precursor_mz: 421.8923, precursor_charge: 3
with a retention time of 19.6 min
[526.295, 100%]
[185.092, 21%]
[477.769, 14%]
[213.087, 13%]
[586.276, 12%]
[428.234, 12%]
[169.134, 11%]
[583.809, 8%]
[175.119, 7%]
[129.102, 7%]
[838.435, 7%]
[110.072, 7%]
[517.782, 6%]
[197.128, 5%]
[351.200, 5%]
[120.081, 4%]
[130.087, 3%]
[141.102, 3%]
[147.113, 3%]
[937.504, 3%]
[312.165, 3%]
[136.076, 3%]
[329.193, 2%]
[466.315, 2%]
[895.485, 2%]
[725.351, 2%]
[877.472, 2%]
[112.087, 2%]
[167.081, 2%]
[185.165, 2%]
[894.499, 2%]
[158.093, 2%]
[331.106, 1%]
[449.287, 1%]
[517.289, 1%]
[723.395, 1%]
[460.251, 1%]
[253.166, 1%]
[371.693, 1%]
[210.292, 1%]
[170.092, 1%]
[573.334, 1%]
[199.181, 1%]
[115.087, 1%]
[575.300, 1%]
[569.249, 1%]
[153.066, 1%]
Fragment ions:
* 175.119 = y1
* 329.193 = y3
* 586.276 = y5
* 371.693 = y6(2+)
* 428.234 = y7(2+)
* 477.769 = y8(2+)
* 526.295 = y9(2+)
* 351.200 = y9(3+)
* 583.809 = y10(2+)
* 213.087 = b2
* 158.093 = y1-NH3
* 312.165 = y3-NH3
* 569.249 = y5-NH3
* 725.351 = y6-NH3
* 838.435 = y7-NH3
* 937.504 = y8-NH3
* 517.782 = y9-NH3(2+)
* 575.300 = y10-NH3(2+)
* 185.092 = a2
* 169.134 = int PV-CO
* 197.128 = int PV
* 466.315 = int PVLR
* 723.395 = int PVLRPC(cam)
* 112.087 = Imm-R-NH3
Sequence: PDPVLRPC(cam)PGR
Confidence: 0.99
Mods: carbamidomethylation on C8 | Formula: C54H90N18O15S | Calculated mass: 1262.6554 Da | Precursor mass error: -0.2 ppm | Neutral mass: 1262.655 Da

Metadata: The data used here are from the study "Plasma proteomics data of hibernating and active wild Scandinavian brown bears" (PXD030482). In terms of species, the sample is from Ursus arctos arctos. Sample details: material: blood plasma (EDTA); extract: 50K MWCO filter permeate. Digestion was done with trypsin. Fragmentation was carried out by HCD, with Q Exactive HF as the instrument.